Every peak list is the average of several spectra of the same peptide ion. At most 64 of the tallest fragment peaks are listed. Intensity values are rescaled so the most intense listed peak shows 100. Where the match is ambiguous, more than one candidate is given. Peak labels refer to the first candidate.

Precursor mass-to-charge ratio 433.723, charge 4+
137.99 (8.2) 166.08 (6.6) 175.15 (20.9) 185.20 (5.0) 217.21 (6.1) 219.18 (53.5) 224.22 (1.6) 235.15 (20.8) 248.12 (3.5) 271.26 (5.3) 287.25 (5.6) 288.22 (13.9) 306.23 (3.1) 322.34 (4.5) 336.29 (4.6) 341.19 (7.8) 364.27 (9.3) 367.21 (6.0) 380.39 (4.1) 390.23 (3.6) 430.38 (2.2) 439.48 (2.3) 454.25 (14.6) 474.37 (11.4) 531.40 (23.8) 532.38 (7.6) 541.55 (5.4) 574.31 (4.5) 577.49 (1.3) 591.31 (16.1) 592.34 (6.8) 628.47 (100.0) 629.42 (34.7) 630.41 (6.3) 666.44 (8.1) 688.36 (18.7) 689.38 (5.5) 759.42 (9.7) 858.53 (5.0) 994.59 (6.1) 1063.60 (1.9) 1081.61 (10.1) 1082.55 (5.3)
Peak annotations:
175.15 → y1
219.18 → a2
271.26 → y2-17
288.22 → y2
474.37 → y3
531.40 → y4
541.55 → y9^2
628.47 → y5
629.42 → y5+i
994.59 → y8
1063.60 → y9-18
1081.61 → y9
1082.55 → y9+i
Best hit: VFVAPHSHNDPGWIR
How sure: 99%
Also possible: none close
Modifications: none
Formula: C80H114N24O20
Stretches of unproven order: V1-H6, H8-D10

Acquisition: This sample is of Zea mays origin. Precursors were fragmented using HCD. Fragment m/z values are accurate only to about 0.5.